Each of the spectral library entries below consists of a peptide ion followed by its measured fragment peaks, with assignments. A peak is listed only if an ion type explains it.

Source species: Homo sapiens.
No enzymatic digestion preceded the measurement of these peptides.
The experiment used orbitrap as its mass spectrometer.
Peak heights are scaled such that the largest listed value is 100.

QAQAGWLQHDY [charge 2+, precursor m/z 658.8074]
101.070 61 a1
110.072 60 immonium H
129.066 5 internal AG
136.076 25 immonium Y
159.091 13 immonium W
172.108 33 a2
182.095 31 b2-18
183.077 23 b2-17
200.103 44 b2
242.152 4 internal LQ
244.107 4 internal GW
253.093 30 internal HD
266.123 3 internal QH
297.108 5 y2
310.150 14 b3-18
311.136 97 b3-17
315.145 3 internal AGW
328.162 24 b3
379.208 4 internal LQH
382.173 18 b4-17
428.229 5 internal WLQ
434.167 100 y3
438.210 4 b5-18
439.194 22 b5-17
494.237 7 internal LQHD
544.215 13 y4-18
545.200 26 y4-17
562.225 14 y4
624.286 6 b6-18
625.277 8 b6-17
675.313 29 y5
861.391 13 y6
865.431 25 b8-18
918.411 53 y7
989.456 36 y8
1100.483 13 y9-17
How sure: high, 99%

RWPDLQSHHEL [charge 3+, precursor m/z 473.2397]
101.070 11 immonium Q
102.056 9 immonium E
110.072 41 immonium H
112.088 3 immonium R-17
132.102 7 y1
159.092 5 immonium W
211.617 3 b3-18^2+
213.087 4 internal PD
220.625 3 b3^2+
225.099 3 internal SH
243.134 7 y2-18
267.110 7 internal HE
275.127 4 internal HH
343.189 15 b2
344.148 5 internal SHH-18
362.159 4 internal SHH
398.204 19 y3
412.246 10 a3
422.228 6 b3-18
491.200 3 internal SHHE
535.265 5 y4
538.243 3 b4-17
555.268 100 b4
604.280 2 y5-18
622.289 12 y5
643.812 2 b10^2+
668.354 19 b5
732.346 7 y6-18
733.328 13 y6-17
796.412 3 b6
1003.483 2 b8-17
1020.501 10 b8
How sure: high, 99%

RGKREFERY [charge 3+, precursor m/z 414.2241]
102.056 1 immonium E
112.088 5 immonium R-17
120.081 3 immonium F
136.076 20 immonium Y
182.081 4 y1
314.190 1 b5^2+
338.185 4 y2
342.227 2 b3
408.549 8 parent-17^3+
467.226 2 y3
542.782 3 y8^2+
614.298 5 y4
743.342 3 y5
875.488 2 a7
903.478 4 b7
1240.658 100 parent
How sure: high, 99%

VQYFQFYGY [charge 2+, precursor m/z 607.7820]
84.045 5 immonium Q-17
101.072 8 immonium Q
120.081 31 immonium F
136.076 100 immonium Y
182.081 47 y1
211.108 4 b2-17
221.092 9 y2-18
228.135 22 b2
239.102 35 y2
248.139 2 internal FQ-28
264.133 2 internal QY-28
276.134 11 internal FQ
283.145 17 internal YF-28
292.130 2 internal QY
311.140 11 internal YF
391.195 11 b3
402.166 4 y3
439.198 12 internal QYF
538.267 7 b4
567.261 1 internal QYFQ
649.298 2 b5-17
666.326 4 b5
How sure: high, 99%

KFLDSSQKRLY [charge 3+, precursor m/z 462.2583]
101.071 10 immonium Q
101.108 5 a1
120.081 100 immonium F
136.076 47 immonium Y
175.072 4 internal SS
182.082 18 y1
201.123 7 internal LD-28
229.119 8 internal LD
233.165 54 internal FL-28
259.144 8 b2-17
261.161 15 internal FL
376.188 7 internal FLD
397.732 4 y6^2+
451.268 21 y3
487.258 9 b4-17
490.247 4 y8-17^2+
504.281 7 b4
579.363 35 y4
620.320 4 y10-17^2+
690.393 4 y5-17
707.430 18 y5
794.456 18 y6
881.487 81 y7
996.512 88 y8
1109.609 46 y9
1256.667 64 y10
1384.772 76 parent
How sure: high, 99%

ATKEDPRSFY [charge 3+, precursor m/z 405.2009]
84.045 5 immonium E-18
84.082 25 immonium K-17
102.056 2 immonium E
120.082 21 immonium F
136.076 100 immonium Y
145.098 8 a2
173.092 6 b2
182.082 45 y1
341.193 12 internal PRS
373.173 8 internal KED
430.236 3 b4
474.219 6 internal TKED
488.263 29 internal PRSF
527.250 3 b5-18
545.259 27 b5
572.286 2 y4
669.333 24 y5
913.411 3 y7
1213.585 18 parent
How sure: high, 99%